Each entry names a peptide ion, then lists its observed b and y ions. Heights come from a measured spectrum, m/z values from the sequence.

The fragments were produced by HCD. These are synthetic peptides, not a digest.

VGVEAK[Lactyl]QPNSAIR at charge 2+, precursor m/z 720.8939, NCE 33
157.097 : 11 = b2
175.119 : 21 = y1
256.166 : 10 = b3
288.203 : 5 = y2
329.188 : 9 = y6^2
359.240 : 3 = y3
385.208 : 6 = b4
446.272 : 3 = y4
456.245 : 5 = b5
560.315 : 3 = y5
656.361 : 6 = b6
657.368 : 100 = y6
785.426 : 49 = y7
985.543 : 43 = y8
1056.580 : 44 = y9
1185.622 : 29 = y10
1341.712 : 4 = y12

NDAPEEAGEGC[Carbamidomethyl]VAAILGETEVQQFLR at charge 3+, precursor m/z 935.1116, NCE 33
175.119 : 48 = y1
230.077 : 25 = b2
288.203 : 12 = y2
301.114 : 29 = b3
435.271 : 13 = y3
563.330 : 11 = y4
691.389 : 20 = y5
727.289 : 7 = b7
790.457 : 23 = y6
913.353 : 6 = b9
919.500 : 15 = y7
1020.547 : 32 = y8
1130.406 : 7 = b11
1149.590 : 23 = y9
1206.611 : 100 = y10
1300.511 : 7 = b13
1319.695 : 34 = y11
1371.548 : 12 = b14

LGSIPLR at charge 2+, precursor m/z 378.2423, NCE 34
171.113 : 21 = b2
175.119 : 41 = y1
258.145 : 12 = b3
288.203 : 4 = y2
385.256 : 77 = y3
498.340 : 10 = y4
585.372 : 36 = y5
642.393 : 100 = y6

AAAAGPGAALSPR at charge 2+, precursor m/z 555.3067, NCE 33
143.081 : 100 = b2
175.119 : 16 = y1
214.119 : 45 = b3
285.156 : 14 = b4
342.177 : 42 = b5
439.230 : 8 = b6
496.251 : 6 = b7
751.410 : 6 = b10

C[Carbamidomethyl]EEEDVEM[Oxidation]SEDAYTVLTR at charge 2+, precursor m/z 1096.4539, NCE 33
175.119 : 76 = y1
276.167 : 40 = y2
389.251 : 85 = y3
752.430 : 52 = y6
823.467 : 100 = y7
938.494 : 67 = y8
1067.537 : 60 = y9
1154.569 : 94 = y10
1301.604 : 47 = y11
1430.647 : 94 = y12

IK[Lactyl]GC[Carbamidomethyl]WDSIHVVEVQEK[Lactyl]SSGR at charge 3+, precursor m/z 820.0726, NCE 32
175.119 : 29 = y1
232.140 : 8 = y2
314.207 : 100 = b2
319.172 : 13 = y3
371.229 : 15 = b3
406.204 : 21 = y4
416.687 : 3 = b6^2
432.215 : 8 = y7^2
481.749 : 1 = y8^2
531.260 : 2 = b4
595.804 : 2 = y10^2
606.321 : 8 = y5
645.338 : 1 = y11^2
713.868 : 32 = y12^2
735.363 : 23 = y6
748.864 : 5 = b12^2
813.926 : 22 = y14^2
862.427 : 2 = b14^2
863.422 : 37 = y7
871.439 : 3 = y15^2
919.398 : 6 = b7
962.490 : 53 = y8
964.479 : 17 = y16^2
1032.482 : 1 = b8
1070.523 : 5 = b17^2
1073.005 : 20 = y18^2
1091.533 : 45 = y9
1169.541 : 2 = b9
1190.601 : 78 = y10
1289.670 : 36 = y11
1426.729 : 34 = y12
1496.720 : 2 = b12
1626.845 : 2 = y14

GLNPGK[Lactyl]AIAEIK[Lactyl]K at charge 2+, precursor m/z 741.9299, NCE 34
147.113 : 25 = y1
171.113 : 33 = b2
285.156 : 12 = b3
347.229 : 55 = y2
382.208 : 2 = b4
460.313 : 24 = y3
522.819 : 3 = y8^2
589.356 : 18 = y4
599.856 : 100 = y10^2
639.346 : 11 = b6
656.877 : 5 = y11^2
660.393 : 56 = y5
710.383 : 5 = b7
773.477 : 42 = y6
844.514 : 66 = y7
1044.630 : 20 = y8
1101.651 : 33 = y9
1198.704 : 72 = y10
1312.747 : 5 = y11

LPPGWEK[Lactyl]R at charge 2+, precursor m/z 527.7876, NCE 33
175.119 : 8 = y1
211.144 : 10 = b2
375.235 : 7 = y2
422.719 : 24 = y6^2
471.246 : 59 = y7^2
504.278 : 2 = y3
551.298 : 1 = b5
690.357 : 3 = y4
747.378 : 12 = y5
844.431 : 100 = y6
941.484 : 3 = y7

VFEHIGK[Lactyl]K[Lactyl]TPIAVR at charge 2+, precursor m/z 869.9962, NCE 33
175.119 : 26 = y1
247.144 : 6 = b2
345.224 : 8 = y3
513.246 : 34 = b4
555.361 : 14 = y5
626.330 : 10 = b5
656.409 : 8 = y6
682.406 : 15 = y11^2
746.928 : 4 = y12^2
820.462 : 4 = y13^2
856.525 : 20 = y7
883.467 : 4 = b7
1056.641 : 7 = y8
1083.583 : 5 = b8
1113.663 : 100 = y9
1226.747 : 41 = y10
1363.806 : 8 = y11